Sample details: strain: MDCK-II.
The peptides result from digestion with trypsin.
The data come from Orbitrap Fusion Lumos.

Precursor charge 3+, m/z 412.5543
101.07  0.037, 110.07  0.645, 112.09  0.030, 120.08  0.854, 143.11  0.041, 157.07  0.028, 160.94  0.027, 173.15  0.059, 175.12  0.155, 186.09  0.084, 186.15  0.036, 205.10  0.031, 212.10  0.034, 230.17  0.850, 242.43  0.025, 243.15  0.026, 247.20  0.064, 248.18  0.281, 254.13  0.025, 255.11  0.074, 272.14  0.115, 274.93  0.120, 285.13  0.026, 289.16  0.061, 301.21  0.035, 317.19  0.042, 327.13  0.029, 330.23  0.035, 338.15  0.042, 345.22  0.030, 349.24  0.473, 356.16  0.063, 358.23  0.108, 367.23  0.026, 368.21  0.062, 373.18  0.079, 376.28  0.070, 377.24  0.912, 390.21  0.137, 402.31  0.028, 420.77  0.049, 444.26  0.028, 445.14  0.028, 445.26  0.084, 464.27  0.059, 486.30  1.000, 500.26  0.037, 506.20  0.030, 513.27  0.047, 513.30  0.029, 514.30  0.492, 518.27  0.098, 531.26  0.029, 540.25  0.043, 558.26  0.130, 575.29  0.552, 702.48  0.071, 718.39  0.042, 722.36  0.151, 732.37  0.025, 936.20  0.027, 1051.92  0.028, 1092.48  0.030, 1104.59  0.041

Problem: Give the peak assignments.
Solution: 175.12 is y1 +R; 289.16 is y2 +N; 390.21 is y3 +T; 518.27 is y4 +Q; 575.29 is y5 +G; 722.36 is y6 +F; 377.24 is b1 +[TMT6plex]-F; 514.30 is b2 +H; 718.39 is b4 +FG; 272.14 is y2-NH3; 373.18 is y3-NH3; 500.26 is y4-H2O; 558.26 is y5-NH3; 349.24 is a1; 486.30 is a2; 186.09 is int. GQ; 205.10 is int. FG; 285.13 is int. HF; 101.07 is immonium Q; 110.07 is immonium H; 112.09 is immonium R-NH3; 120.08 is immonium F; 230.17 is cleaved tag

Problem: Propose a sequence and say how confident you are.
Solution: [TMT6plex]-FHFGQTNR (confidence 99%)